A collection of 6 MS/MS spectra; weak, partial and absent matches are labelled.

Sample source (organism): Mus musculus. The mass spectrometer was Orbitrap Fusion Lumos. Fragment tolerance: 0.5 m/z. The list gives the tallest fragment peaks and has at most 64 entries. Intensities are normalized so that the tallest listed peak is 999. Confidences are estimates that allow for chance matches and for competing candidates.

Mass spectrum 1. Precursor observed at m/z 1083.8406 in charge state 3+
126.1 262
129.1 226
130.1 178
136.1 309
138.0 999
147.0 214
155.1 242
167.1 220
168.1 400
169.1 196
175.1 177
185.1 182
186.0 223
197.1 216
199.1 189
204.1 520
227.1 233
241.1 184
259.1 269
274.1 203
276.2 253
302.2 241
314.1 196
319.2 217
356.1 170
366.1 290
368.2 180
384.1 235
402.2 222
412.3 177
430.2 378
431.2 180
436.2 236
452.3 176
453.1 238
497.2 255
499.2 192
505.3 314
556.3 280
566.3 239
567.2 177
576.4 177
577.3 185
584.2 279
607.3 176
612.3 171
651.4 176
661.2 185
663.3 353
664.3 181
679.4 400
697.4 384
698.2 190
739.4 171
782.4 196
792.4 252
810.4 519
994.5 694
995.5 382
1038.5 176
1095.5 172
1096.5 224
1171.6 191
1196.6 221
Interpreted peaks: no ion series assigned
Possible identities: no peptide assigned

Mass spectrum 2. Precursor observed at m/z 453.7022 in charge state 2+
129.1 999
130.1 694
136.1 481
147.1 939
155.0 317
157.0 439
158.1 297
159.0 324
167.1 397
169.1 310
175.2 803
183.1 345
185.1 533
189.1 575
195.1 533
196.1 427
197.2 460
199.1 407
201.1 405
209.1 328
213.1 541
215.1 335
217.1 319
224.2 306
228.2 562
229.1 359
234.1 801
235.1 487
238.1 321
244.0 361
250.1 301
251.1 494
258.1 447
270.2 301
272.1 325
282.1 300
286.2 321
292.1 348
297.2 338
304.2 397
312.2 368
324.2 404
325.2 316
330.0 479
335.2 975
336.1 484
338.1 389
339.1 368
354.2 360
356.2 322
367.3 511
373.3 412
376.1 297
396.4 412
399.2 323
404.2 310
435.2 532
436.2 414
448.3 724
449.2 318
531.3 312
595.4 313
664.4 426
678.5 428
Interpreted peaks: 147.1 -> y1; 197.2 -> a2; 234.1 -> y2; 312.2 -> b3; 335.2 -> y3; 376.1 -> y7-H3PO4(2+); 448.3 -> y4; 595.4 -> y5
Possible identities:
* GS(ph)SFLTSK, 0.55
* GSS(ph)FLTSK, 0.40
Protein's organism: Mus musculus

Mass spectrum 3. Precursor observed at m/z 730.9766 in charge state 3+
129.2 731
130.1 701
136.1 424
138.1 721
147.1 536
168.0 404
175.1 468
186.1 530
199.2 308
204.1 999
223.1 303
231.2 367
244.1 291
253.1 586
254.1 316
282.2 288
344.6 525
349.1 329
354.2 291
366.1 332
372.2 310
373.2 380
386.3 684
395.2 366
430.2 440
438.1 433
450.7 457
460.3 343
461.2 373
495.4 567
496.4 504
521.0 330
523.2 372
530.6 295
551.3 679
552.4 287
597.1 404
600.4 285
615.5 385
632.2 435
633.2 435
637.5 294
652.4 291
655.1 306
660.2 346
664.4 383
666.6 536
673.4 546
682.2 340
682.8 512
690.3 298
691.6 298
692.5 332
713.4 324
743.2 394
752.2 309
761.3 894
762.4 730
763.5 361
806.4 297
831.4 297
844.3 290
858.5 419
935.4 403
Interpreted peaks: 147.1 -> y1; 244.1 -> y2-H2O; 253.1 -> b2; 344.6 -> b7(2+); 349.1 -> y3; 395.2 -> b8(2+); 438.1 -> b5; 495.4 -> b10(2+); 551.3 -> b6; 552.4 -> b6 13C; 652.4 -> y13-H3PO4(2+) or y20-H3PO4(3+); 664.4 -> y6; 761.3 -> y7
Possible identities:
* HDAGGIHTEASADS(ph)PPAFSDK selected as M+1, 0.90
* HDAGGIHTEAS(ph)ADSPPAFSDK selected as M+1, 0.05
Explained intensity: 22%
Protein's organism: Mus musculus

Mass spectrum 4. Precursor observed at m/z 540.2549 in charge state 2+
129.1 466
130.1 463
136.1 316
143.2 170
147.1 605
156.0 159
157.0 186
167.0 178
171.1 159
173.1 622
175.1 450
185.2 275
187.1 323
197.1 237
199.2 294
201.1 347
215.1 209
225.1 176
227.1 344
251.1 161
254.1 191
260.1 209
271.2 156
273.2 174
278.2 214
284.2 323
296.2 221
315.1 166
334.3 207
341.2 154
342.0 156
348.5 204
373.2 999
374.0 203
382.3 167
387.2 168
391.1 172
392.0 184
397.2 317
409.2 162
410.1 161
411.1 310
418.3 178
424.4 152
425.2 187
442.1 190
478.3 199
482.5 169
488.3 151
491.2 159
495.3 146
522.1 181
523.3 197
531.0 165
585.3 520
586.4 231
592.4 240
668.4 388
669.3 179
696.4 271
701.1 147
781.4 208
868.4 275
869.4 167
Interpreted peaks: 129.1 -> y1-H2O; 147.1 -> y1; 173.1 -> a2; 201.1 -> b2; 296.2 -> b3-H2O; 373.2 -> y3; 374.0 -> y3 13C; 397.2 -> b4-H3PO4; 488.3 -> y4; 491.2 -> parent-H3PO4(2+); 495.3 -> b4; 585.3 -> y5; 586.4 -> y5 13C; 592.4 -> b5; 668.4 -> y6-H3PO4; 669.3 -> y6-H3PO4 13C; 781.4 -> y7-H3PO4; 868.4 -> y8-H3PO4; 869.4 -> y8-H3PO4 13C
Possible identities:
* LSLT(ph)PDPEK, 0.98
Explained intensity: 40%
Protein's organism: Mus musculus

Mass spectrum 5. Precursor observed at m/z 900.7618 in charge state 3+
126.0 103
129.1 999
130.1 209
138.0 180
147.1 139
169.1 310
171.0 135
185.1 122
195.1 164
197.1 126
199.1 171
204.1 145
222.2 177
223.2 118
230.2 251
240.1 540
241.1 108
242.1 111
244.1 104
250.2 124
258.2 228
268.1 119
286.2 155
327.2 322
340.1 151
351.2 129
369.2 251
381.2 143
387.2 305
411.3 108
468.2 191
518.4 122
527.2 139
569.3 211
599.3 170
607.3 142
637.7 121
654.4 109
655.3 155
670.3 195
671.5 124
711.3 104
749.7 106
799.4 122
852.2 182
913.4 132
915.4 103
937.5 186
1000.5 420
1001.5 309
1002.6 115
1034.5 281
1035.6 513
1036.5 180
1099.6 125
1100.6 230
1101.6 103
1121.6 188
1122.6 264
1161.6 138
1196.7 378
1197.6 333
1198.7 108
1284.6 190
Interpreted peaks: 129.1 -> y1-H2O; 147.1 -> y1; 230.2 -> a2; 240.1 -> b2-H2O; 258.2 -> b2; 369.2 -> b3-H2O; 381.2 -> y3; 387.2 -> b3; 468.2 -> y4; 569.3 -> y5; 670.3 -> y6; 799.4 -> y7; 913.4 -> y8; 1000.5 -> y9; 1001.5 -> y9 13C; 1034.5 -> b9-H2O; 1035.6 -> b9-NH3; 1036.5 -> b9-NH3 13C; 1099.6 -> y10; 1121.6 -> b10-H2O; 1122.6 -> b10-NH3; 1196.7 -> y11; 1197.6 -> y11 13C
Possible identities:
* EKEPTKPLESPTS(ph)PVSNETTSSFK, 0.60
* EKEPTKPLES(ph)PTSPVSNETTSSFK, 0.25
* EKEPTKPLESPT(ph)SPVSNETTSSFK, 0.10
Protein's organism: Mus musculus

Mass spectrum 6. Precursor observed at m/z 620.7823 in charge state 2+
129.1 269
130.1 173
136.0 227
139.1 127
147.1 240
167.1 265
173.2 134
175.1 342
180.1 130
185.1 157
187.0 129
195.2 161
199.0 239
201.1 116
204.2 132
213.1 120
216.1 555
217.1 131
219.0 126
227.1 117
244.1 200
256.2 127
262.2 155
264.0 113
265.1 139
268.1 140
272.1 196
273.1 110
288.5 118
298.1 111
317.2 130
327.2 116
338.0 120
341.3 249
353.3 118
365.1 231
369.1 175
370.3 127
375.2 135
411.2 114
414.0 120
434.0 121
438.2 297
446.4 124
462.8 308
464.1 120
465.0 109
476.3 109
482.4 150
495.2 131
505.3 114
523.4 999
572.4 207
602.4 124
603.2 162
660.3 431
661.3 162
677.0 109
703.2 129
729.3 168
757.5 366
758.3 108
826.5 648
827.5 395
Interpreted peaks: 175.1 -> y1; 199.0 -> b2-NH3; 216.1 -> b2; 244.1 -> y2-H2O; 262.2 -> y2; 317.2 -> b3; 375.2 -> y3; 462.8 -> y8(2+); 476.3 -> y4; 660.3 -> y6; 661.3 -> y6 13C; 729.3 -> y7-H3PO4; 826.5 -> y8-H3PO4
Possible identities:
* SQTPS(ph)PSTLSR, 0.98
Explained intensity: 29%
Protein's organism: Mus musculus